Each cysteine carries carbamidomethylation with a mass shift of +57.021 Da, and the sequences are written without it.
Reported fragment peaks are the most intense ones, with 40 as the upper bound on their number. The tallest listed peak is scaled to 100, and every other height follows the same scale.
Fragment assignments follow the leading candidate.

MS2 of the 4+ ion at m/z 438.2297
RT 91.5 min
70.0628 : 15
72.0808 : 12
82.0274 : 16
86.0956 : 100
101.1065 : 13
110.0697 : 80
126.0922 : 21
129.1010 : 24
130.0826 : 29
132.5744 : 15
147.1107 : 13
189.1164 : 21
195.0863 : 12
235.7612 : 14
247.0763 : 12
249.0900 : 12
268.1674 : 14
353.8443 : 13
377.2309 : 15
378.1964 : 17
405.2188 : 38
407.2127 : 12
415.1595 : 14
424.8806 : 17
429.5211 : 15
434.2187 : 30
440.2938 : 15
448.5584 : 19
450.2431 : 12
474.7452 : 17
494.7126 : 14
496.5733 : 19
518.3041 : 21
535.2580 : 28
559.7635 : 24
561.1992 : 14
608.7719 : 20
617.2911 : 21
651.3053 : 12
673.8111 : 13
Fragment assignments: no ion series assigned
Peptide candidates: no confident match
Precursor neutral mass: 1748.890 Da

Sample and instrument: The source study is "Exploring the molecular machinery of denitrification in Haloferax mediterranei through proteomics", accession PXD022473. The material is from Haloferax mediterranei ATCC 33500. Recorded for this sample: strain: R-4 (ATCC 33500); material: membrane fraction (detergent micelles); genotype: wild type; treatment: anaerobic with 50 mM nitrate (denitrifying); time: 6 days anaerobic incubation; medium: 20% salt water with 0.5% yeast extract; extract: Triton X-100 solubilised membrane proteins; method: reversed-phase peptide LC, positive ESI QTOF, Auto MS/MS. For digestion, trypsin was used. Fragmentation | CID.